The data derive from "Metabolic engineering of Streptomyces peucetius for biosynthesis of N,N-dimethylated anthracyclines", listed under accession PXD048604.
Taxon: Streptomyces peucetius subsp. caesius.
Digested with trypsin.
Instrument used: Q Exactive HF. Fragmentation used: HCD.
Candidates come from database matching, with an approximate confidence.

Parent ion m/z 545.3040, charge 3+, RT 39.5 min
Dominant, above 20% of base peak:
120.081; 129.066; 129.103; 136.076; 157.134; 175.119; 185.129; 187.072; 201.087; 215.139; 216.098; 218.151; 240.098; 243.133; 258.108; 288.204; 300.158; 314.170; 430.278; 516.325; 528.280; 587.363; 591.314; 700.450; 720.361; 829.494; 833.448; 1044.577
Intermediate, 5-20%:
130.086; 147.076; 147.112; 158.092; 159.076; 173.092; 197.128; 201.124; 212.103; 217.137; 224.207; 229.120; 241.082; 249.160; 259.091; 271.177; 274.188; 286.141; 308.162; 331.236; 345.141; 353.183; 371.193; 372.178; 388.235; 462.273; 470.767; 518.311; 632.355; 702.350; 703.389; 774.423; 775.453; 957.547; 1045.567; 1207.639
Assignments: 136.076 [immonium Y], 157.134 [a2], 158.092 [y1-NH3], 175.119 [y1], 185.129 [b2], 274.188 [y2], 314.170 [b3], 345.141 [int(SQE)], 353.183 [int(QEL-H2O)], 371.193 [int(QEL)], 470.767 [y8-NH3^2], 516.325 [y4], 587.363 [y5], 700.450 [y6], 829.494 [y7], 957.547 [y8], 1044.577 [y9], 1207.639 [y10]
Top candidate: LAELYSQELAGK(+57.02)VR [75%]